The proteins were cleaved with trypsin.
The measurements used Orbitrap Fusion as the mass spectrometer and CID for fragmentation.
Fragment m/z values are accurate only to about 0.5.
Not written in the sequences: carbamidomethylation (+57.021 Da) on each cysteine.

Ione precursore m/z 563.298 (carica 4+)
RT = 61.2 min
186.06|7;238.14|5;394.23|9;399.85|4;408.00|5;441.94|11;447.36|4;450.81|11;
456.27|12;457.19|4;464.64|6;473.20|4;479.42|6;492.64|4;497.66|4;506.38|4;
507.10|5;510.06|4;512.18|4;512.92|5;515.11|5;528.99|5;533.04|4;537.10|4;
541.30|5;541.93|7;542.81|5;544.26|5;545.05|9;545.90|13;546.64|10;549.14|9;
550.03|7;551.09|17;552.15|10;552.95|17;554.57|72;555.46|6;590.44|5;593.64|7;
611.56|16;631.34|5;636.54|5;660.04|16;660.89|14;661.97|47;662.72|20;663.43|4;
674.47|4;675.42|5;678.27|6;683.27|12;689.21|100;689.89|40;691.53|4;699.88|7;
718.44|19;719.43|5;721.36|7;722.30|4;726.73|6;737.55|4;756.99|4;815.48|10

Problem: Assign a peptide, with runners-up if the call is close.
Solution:
- GQSAEDKVITMAQGLADYKPK (very strong)

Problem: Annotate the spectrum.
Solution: b2 = 186.06; y12 3+ = 441.94; b5 = 473.20; y10 2+ = 545.90; y11 2+ = 611.56; y18 3+ = 660.04; y12 2+ = 661.97; y19 3+ = 689.21; y13 2+ = 718.44; y6 = 721.36; y6 isotope = 722.30; b8 = 815.48

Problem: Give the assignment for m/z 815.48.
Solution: The peak at m/z 815.48 is assigned to b8, which represents the first 8 residues (GQSAEDKV), charge 1+.

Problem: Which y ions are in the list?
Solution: y6, y10, y11, y12, y13, y18 and y19.

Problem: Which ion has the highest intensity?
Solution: At m/z 689.21 the ion is y19 3+, which denotes the last 19 residues (SAEDKVITMAQGLADYKPK), charge 3+.